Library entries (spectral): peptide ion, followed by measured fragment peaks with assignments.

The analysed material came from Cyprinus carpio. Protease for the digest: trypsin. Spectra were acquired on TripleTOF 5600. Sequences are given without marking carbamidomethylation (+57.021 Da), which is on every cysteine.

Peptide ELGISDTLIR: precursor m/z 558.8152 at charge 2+
102.053	0.08
120.080	0.11
129.101	0.06
143.113	0.06
157.132	0.05
171.112	0.05 "internal-LG"
173.127	0.05
215.139	0.22 "a2"
225.124	0.12 "b2-H2O"
244.169	0.05
254.144	0.08
286.122	0.05
304.121	0.05
312.154	0.05
341.194	0.05
367.233	0.13
401.294	0.05 "y3"
411.181	0.05
430.243	0.05
495.283	0.05
502.337	0.17 "y4"
504.272	0.05
514.244	0.05
527.208	0.06
545.272	0.05
546.249	0.05
575.303	0.12
607.336	0.07
617.352	0.13 "y5"
659.369	0.03
686.385	0.05 "y6-H2O"
688.386	0.08
696.334	0.05
704.391	1.00 "y6"
785.347	0.05
803.411	0.06
813.372	0.05
817.487	0.11 "y7"
866.388	0.03
873.474	0.03
874.490	0.55 "y8"
875.514	0.04
913.472	0.03
916.412	0.05
1002.495	0.03
1004.518	0.05
1012.550	0.03
1066.565	0.03
1129.519	0.03
1148.606	0.03
1181.648	0.03
1213.639	0.03
1492.791	0.02
Confidence in the match: 99%

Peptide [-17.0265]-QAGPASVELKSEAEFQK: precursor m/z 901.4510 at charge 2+
120.077	0.16
129.098	0.17
172.112	0.16
175.116	0.25
187.109	0.16
227.104	0.17
238.126	0.16
239.107	0.16
257.164	0.33
275.170	0.25 "y2"
309.154	0.25 "a4"
337.149	0.34 "b4"
363.155	0.25
365.191	0.16
380.196	0.34
408.190	1.00 "b5"
426.239	0.16
456.268	0.16
477.197	0.16 "internal-EAEF"
495.225	0.34
499.258	0.16
533.262	0.25
557.247	0.16
573.175	0.16
576.282	0.41
622.316	0.41 "y5"
655.331	0.16
661.350	0.25
692.323	0.16
705.327	0.16
769.367	0.25
820.362	0.25
821.384	0.25
822.362	0.17
838.389	0.42 "y7"
869.436	0.16
876.424	0.17
931.428	0.16
963.475	0.16
966.461	0.25
1033.526	0.25 "b11-H2O"
1047.496	0.16
1077.573	0.18
1079.563	0.25 "y9"
1123.514	0.16
1151.516	0.17
1162.575	0.16 "b12-H2O"
1180.589	0.25 "b12"
1194.477	0.08
1194.540	0.08
1208.608	0.41 "y10"
1251.623	0.17 "b13"
1307.714	0.16
1308.543	0.08
1308.604	0.08
1314.579	0.16
1328.695	0.16
1335.718	0.16
1388.652	0.16
1394.711	0.25 "y12"
1395.578	0.16
1695.796	0.08
1731.921	0.09
Confidence in the match: 99%

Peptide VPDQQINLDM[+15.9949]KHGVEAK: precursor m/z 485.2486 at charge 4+
129.102	0.33 "y1-H2O"
130.092	0.11
136.077	0.11
147.115	0.11 "y1"
186.117	0.18
200.143	0.11
209.138	0.47
228.137	0.18
237.136	0.22
318.185	0.17
340.158	0.11
341.146	0.22
358.163	0.14
368.194	0.11
440.221	0.14 "b4"
444.275	0.15
457.236	0.26
469.202	0.14
503.285	0.25 "y5"
515.756	0.15 "y9++"
568.277	0.40 "b5"
585.343	0.11
613.642	0.18 "y16+++"
629.319	0.14 "y11++"
634.359	0.26
640.337	0.26 "y6"
670.420	0.29
677.880	0.11
696.327	0.07
704.365	0.07
733.437	1.00
750.386	0.14
774.432	0.07
784.481	0.07
791.389	0.11
797.391	0.07
802.369	0.07
831.492	0.07
832.500	0.44
837.431	0.07
864.434	0.07
865.402	0.07
991.473	0.04
991.526	0.04
1012.534	0.07
1017.581	0.17
1030.506	0.08 "y9"
1079.558	0.21
1089.587	0.07
1307.735	0.04
1366.538	0.04
1432.673	0.04
1441.709	0.04
Confidence in the match: 99%